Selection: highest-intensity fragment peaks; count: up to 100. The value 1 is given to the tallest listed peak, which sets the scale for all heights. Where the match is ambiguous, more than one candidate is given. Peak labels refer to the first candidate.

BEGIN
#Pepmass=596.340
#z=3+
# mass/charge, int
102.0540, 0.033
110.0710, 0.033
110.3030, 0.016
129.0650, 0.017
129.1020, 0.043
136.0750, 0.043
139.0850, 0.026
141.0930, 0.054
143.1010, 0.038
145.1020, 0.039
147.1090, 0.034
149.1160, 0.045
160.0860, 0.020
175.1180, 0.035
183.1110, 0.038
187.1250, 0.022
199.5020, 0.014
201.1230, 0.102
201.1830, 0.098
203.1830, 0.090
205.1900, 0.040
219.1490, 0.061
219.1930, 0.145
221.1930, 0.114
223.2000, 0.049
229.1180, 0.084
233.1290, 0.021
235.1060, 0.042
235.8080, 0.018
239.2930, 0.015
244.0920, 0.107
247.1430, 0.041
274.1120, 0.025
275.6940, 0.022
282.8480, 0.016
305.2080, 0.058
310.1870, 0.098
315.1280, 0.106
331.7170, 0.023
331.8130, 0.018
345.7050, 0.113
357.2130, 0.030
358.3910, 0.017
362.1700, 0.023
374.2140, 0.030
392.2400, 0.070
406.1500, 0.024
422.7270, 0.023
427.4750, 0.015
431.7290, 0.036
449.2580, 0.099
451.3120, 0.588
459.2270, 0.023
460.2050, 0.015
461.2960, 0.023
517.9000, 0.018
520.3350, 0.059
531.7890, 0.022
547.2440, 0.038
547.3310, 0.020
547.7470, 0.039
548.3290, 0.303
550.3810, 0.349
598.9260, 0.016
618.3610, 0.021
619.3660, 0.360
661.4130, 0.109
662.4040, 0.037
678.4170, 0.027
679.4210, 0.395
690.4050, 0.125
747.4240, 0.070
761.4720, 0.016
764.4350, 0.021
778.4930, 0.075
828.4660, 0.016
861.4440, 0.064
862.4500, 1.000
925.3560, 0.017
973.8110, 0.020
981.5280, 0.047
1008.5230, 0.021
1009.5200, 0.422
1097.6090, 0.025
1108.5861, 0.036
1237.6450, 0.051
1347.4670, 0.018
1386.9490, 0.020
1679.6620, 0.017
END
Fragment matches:
129.0650 → int AG
201.1230 → int VQ[+0.9840]-CO
219.1490 → int FV-CO
229.1180 → int VQ[+0.9840]
244.0920 → int AGD
247.1430 → int FV
275.6940 → y2++
305.2080 → tag ion
315.1280 → int AAGD
362.1700 → int DFV
392.2400 → b1
449.2580 → b2
451.3120 → y1
520.3350 → a3
548.3290 → b3
550.3810 → y2
619.3660 → b4
661.4130 → y3-H2O
662.4040 → y3-NH3
679.4210 → y3
690.4050 → b5
747.4240 → b6
761.4720 → y4-NH3
778.4930 → y4
862.4500 → b7
981.5280 → a8
1009.5200 → b8
1097.6090 → y7
1108.5861 → b9
1237.6450 → b10
First choice: [+304.2054]-SGVAAGDFVQ[+0.9840]VK[+304.2054] (confidence 99%)
PTMs: an iTRAQ 8-plex tag on the N-terminus, deamidation on Q10 and an iTRAQ 8-plex tag on K12
Elemental formula: C66[13C]14H131N19[15N]2O24
Monoisotopic mass: 1786.0086 Da
Source protein: Histone linker H1 (H1, B7FX66)
Location: 99-110
Protein's organism: Phaeodactylum tricornutum
Measured neutral mass: 1785.998 Da

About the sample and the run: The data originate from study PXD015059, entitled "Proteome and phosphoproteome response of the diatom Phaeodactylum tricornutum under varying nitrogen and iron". The sample was obtained from Phaeodactylum tricornutum. Conditions of this sample: material: cells. Digestion of the proteins employed trypsin. Instrument: LTQ Orbitrap Velos.